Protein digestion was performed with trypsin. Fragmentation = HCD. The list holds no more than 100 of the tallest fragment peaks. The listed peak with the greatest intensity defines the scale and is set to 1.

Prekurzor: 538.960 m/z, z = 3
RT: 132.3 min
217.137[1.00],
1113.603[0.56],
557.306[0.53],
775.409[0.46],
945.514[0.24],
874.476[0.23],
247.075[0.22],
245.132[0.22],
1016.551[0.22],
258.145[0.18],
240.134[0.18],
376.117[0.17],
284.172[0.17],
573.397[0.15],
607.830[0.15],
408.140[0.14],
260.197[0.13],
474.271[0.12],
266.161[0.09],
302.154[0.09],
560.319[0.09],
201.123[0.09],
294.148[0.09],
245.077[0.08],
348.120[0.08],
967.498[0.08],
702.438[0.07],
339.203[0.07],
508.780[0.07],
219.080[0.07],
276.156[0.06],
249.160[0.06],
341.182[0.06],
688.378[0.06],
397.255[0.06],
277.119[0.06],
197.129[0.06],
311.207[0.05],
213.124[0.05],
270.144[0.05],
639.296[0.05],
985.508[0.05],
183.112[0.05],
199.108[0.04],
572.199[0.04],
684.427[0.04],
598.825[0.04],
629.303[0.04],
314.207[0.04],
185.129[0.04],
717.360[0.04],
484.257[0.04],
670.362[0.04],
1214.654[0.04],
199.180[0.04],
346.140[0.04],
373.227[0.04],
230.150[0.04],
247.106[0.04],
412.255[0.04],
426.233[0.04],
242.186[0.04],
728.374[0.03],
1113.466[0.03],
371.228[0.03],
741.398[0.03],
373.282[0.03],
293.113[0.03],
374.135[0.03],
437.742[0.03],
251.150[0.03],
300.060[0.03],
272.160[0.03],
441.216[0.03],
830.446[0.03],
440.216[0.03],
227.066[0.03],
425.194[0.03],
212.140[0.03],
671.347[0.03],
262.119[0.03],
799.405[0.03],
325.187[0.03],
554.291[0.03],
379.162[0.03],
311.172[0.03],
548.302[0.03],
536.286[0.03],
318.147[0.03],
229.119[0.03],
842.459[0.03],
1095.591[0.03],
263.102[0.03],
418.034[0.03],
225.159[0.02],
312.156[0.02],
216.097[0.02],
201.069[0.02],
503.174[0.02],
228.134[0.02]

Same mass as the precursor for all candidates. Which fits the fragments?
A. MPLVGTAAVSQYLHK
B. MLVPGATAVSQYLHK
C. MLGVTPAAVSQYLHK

The answer is C, MLGVTPAAVSQYLHK. The number of matched b and y ions is 12 for A, 11 for B and 18 for C.

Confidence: almost certain, 99%
Assignments:
* 183.112 = int. VT-H2O
* 199.108 = int. TP
* 201.123 = int. VT
* 216.097 = int. SQ
* 217.137 = a2
* 240.134 = int. PAA
* 245.132 = b2
* 251.150 = int. LH
* 258.145 = int. GVT
* 266.161 = y2-H2O
* 270.144 = int. TPA
* 284.172 = y2
* 302.154 = b3
* 339.203 = int. PAAV
* 341.182 = int. TPAA
* 371.228 = int. LGVT
* 379.162 = int. SQY
* 397.255 = y3
* 426.233 = int. PAAVS
* 437.742 = y7 2+
* 484.257 = b5-H2O
* 508.780 = y9 2+
* 548.302 = y10-H2O 2+
* 554.291 = int. PAAVSQ
* 557.306 = y10 2+
* 560.319 = y4
* 598.825 = y11-H2O 2+
* 607.830 = y11 2+
* 670.362 = b7
* 671.347 = y5-NH3
* 688.378 = y5
* 741.398 = b8
* 775.409 = y6
* 874.476 = y7
* 945.514 = y8
* 1016.551 = y9
* 1095.591 = y10-H2O
* 1113.603 = y10
* 1214.654 = y11